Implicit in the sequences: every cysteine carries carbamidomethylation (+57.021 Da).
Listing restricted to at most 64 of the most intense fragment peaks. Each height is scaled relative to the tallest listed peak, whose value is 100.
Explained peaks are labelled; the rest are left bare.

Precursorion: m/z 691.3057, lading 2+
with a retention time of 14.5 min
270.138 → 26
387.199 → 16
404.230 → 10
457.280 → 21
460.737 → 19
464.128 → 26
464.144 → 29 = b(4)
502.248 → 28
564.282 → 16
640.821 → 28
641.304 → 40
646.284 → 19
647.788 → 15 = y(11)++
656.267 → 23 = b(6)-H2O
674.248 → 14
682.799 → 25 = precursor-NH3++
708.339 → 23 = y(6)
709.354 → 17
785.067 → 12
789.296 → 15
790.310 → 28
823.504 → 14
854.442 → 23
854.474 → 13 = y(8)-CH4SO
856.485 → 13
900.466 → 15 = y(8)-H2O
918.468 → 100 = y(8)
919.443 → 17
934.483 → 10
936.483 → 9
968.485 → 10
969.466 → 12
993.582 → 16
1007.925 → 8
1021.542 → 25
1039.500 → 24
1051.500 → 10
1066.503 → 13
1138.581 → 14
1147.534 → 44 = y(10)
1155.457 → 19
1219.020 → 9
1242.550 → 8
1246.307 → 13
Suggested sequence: SM[+15.9949]NDPLSDM[+15.9949]IAR
Confidence: 90%
Competing matches: n/a
Chemical formula: C54H92N16O22S2 | Theoretical neutral mass: 1380.6014 Da | Precursor error: -3.3 ppm | Intensity explained: 32% | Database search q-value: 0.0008 | Taxon: Caulobacter vibrioides | Order not shown by the fragments: N3-D4, P5-L6, S7-R12

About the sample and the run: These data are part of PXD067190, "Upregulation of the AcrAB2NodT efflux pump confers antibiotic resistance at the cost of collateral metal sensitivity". Taxonomy: Caulobacter vibrioides. The study asks what physiological cost comes from constitutive upregulation of the AcrAB2NodT efflux pump in a Caulobacter vibrioides tipR deletion mutant, which is sensitive to copper and other transition metals. Whole-cell proteomes of exponential-phase cultures, treated with copper for one hour, were analysed by LC-MS/MS. Experimental condition: material: whole cells (total protein fraction). Protein cleavage by trypsin. The instrument in this experiment was timsTOF Pro.